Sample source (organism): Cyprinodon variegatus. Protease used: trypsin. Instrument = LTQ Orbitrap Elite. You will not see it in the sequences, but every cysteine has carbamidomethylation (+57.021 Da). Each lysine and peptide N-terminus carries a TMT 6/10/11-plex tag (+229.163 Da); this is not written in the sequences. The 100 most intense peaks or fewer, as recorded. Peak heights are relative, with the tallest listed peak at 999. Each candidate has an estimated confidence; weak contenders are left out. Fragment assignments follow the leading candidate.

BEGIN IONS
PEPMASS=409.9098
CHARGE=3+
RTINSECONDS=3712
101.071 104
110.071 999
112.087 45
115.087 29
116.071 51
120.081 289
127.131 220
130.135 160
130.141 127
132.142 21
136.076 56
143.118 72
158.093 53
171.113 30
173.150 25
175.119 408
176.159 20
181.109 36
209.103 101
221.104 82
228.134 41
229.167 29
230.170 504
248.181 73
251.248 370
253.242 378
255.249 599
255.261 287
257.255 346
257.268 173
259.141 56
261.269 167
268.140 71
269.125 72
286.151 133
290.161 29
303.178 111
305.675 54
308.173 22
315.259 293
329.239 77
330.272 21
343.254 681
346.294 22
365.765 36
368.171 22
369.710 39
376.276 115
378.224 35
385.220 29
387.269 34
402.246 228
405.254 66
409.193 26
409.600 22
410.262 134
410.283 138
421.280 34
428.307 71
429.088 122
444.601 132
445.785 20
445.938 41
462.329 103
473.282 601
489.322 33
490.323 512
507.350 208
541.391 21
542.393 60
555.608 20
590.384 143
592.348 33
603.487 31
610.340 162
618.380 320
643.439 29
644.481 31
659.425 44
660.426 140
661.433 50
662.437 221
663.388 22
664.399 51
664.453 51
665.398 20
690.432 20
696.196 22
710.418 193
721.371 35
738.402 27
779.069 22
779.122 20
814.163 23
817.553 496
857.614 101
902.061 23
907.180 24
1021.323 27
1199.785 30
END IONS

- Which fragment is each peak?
  y1 175.119, y2 303.178, y3 402.246, y4 473.282, y5 610.340, y5++ 305.675, y6 738.402, b1 343.254, b2 490.323, b3 618.380, b4++ 378.224, y1-NH3 158.093, y2-NH3 286.151, y3-NH3 385.220, y6-NH3 721.371, a1 315.259, a2 462.329, a3 590.384, int AV-CO 143.118, int AV 171.113, int HA-CO 181.109, int HA 209.103, int VQ 228.134, int HAV 308.173, imm(Q) 101.071, imm(H) 110.071, imm(R-NH3) 112.087, imm(F) 120.081, tag ion 230.170, tag reporter 127.131, tag reporter 130.135, tag reporter 130.141

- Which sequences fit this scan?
  LFQHAVQR (99%)

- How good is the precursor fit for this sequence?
  Calc. m/z 409.9102, error -0.9 ppm.

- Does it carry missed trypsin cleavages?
  None present.

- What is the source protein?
  long-chain-fatty-acid--CoA ligase (A0A3Q2DG37), residues 84 to 91.

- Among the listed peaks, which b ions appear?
  b1, b2, b3 and b4.